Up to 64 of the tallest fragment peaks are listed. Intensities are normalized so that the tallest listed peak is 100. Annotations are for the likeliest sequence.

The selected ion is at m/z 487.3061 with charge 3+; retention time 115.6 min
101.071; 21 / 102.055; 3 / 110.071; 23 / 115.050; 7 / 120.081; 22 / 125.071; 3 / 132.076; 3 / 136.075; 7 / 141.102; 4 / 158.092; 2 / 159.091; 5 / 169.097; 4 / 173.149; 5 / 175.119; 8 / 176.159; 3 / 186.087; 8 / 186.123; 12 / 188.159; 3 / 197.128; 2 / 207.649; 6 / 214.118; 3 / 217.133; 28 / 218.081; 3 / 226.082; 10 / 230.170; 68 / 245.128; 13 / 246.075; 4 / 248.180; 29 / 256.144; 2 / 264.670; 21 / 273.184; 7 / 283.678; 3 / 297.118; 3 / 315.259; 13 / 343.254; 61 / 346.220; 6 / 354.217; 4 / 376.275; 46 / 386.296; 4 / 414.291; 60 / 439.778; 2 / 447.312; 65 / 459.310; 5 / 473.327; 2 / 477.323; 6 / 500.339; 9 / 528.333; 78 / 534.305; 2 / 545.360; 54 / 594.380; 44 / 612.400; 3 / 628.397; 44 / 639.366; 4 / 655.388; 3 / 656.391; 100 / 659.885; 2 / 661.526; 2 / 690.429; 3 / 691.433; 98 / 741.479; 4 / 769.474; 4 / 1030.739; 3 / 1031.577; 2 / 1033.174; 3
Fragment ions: 656.391 (b4) | 691.433 (y4) | 528.333 (b3) | 230.170 (cleaved tag) | 447.312 (y2) | 343.254 (b1) | 414.291 (b2) | 376.275 (y1) | 628.397 (a4) | 594.380 (y3) | 217.133 (int PF-CO) | 120.081 (imm(F)) | 101.071 (imm(Q)) | 315.259 (a1) | 245.128 (int PF) | 500.339 (a3) | 186.087 (int AN) | 346.220 (y4^2) | 386.296 (a2) | 769.474 (b5) | 639.366 (b4-NH3) | 741.479 (a5) | 158.092 (int AN-CO)
Interpretation: (+229.16)-LANQIPFAK(+229.16)
Probability: 99%
Other candidates: n/a
Cleavages seen: 8 of 8 | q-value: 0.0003 | Protein match: Armadillo repeat-containing protein 10 (Armc10, Q9D0L7) | Position in protein: 260-268 | Measured neutral mass: 1458.896 Da

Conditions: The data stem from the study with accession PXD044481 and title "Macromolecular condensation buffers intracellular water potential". Species sampled: Mus musculus. Conditions of this sample: material: primary lung fibroblasts; tmt channels: control, hypoosmotic, hyperosmotic, low temperature, high temperature (duplicates) mixed in one run. The protein sample was treated with trypsin for digestion. Acquired on Q Exactive with HCD.